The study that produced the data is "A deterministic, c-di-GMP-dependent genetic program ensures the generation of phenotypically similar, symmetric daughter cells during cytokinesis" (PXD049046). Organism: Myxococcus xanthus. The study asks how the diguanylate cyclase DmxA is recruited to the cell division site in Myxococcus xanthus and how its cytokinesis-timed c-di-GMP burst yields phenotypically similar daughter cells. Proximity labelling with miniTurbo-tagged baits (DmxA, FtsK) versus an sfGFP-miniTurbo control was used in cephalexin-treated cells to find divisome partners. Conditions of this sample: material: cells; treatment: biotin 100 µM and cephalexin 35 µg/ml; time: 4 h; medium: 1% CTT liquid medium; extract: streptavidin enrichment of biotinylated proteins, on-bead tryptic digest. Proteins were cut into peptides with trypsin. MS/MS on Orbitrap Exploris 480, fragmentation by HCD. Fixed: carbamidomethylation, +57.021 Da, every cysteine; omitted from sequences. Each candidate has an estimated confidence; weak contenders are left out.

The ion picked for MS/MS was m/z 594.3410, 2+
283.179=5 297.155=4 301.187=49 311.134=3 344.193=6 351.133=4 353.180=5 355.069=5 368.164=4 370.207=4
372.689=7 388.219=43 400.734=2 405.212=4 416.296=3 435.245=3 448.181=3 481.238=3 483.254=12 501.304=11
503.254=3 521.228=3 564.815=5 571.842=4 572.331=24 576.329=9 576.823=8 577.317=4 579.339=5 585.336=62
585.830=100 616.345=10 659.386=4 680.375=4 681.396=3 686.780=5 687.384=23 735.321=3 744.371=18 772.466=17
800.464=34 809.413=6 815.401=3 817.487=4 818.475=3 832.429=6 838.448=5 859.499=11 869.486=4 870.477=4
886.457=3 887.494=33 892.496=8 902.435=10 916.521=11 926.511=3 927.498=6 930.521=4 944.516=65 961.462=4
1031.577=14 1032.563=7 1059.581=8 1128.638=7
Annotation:
  301.187 y3 +GPK
  388.219 y4 +S
  501.304 y5 +L
  930.521 y10
  1031.577 y11 +T
  503.254 b5
  616.345 b6 +L
  687.384 b7 +A
  344.193 b7++
  800.464 b8 +L
  400.734 b8++
  887.494 b9 +S
  944.516 b10 +G
  283.179 y3-H2O
  370.207 y4-H2O
  869.486 b9-H2O
  870.477 b9-NH3
  435.245 b9-H2O++
  926.511 b10-H2O
  927.498 b10-NH3
  659.386 a7
  772.466 a8
  859.499 a9
  916.521 a10
  585.336 prec-H2O++
  585.830 prec-NH3++
Best match: RTGSTLALSGPK (very strong)
Mods: none
Formula: C50H90N16O17
Calculated monoisotopic mass: 1186.6670 Da
Backbone bonds with an ion: 8 of 11
Neutral mass: 1186.667 Da
Order not shown by the fragments: G3-T5, P11-K12